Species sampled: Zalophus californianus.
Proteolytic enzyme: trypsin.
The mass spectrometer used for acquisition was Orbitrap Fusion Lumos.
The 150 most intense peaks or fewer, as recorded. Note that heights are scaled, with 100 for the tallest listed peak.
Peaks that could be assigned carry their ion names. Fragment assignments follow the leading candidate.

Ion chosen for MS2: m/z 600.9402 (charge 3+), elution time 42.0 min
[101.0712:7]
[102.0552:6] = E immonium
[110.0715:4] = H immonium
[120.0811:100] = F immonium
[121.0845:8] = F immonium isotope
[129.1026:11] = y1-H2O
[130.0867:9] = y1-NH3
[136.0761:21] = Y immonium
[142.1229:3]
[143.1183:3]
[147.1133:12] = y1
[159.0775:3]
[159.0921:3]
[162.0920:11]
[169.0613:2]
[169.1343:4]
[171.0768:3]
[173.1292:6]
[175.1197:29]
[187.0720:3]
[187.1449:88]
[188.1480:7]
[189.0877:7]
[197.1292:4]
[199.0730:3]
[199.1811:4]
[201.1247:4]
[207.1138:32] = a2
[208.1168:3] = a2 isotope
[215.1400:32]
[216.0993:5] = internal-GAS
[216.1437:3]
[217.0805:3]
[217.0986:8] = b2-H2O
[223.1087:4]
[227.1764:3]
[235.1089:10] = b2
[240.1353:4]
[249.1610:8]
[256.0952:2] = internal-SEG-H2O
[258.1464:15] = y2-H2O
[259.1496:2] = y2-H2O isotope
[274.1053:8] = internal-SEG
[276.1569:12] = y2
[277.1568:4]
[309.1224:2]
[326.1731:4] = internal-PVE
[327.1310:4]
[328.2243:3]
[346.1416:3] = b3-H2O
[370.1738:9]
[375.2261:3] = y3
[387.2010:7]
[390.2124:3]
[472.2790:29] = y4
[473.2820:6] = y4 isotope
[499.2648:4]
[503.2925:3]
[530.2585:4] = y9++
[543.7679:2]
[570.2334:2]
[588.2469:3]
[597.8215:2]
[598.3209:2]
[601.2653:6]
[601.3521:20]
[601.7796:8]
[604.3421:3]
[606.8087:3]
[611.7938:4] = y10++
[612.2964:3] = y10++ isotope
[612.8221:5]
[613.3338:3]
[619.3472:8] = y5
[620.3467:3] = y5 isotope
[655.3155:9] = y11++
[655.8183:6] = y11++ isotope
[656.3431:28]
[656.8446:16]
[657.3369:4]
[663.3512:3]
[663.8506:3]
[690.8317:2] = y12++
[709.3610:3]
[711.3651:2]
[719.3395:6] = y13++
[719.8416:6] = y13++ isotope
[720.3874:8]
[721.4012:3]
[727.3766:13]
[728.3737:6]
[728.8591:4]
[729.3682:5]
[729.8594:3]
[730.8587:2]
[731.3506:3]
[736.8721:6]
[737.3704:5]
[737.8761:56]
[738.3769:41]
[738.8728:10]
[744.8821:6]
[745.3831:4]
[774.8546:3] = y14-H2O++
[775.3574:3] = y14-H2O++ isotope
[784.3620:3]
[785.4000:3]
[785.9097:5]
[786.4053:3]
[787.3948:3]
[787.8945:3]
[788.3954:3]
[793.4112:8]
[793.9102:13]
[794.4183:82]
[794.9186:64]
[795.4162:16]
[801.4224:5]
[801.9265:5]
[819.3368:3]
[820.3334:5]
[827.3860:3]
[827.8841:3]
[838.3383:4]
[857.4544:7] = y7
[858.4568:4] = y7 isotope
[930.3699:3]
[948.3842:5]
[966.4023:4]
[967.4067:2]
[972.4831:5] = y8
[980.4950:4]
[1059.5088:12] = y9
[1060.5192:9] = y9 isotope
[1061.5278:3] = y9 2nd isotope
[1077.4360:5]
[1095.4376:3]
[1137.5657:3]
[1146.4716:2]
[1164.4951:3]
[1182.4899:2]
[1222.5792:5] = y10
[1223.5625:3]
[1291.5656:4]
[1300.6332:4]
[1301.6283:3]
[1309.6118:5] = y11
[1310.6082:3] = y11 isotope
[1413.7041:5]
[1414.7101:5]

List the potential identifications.
FSEGASYSDHTFPVEK 99%

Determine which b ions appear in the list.
b2.

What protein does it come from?
Coagulation factor V (F5, A0A6P9EYS1), residues 119 to 134.

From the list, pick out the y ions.
y1, y2, y3, y4, y5, y7, y8, y9, y10, y11, y12 and y13.

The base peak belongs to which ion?
The ion F immonium accounts for m/z 120.0811: the immonium ion of phenylalanine.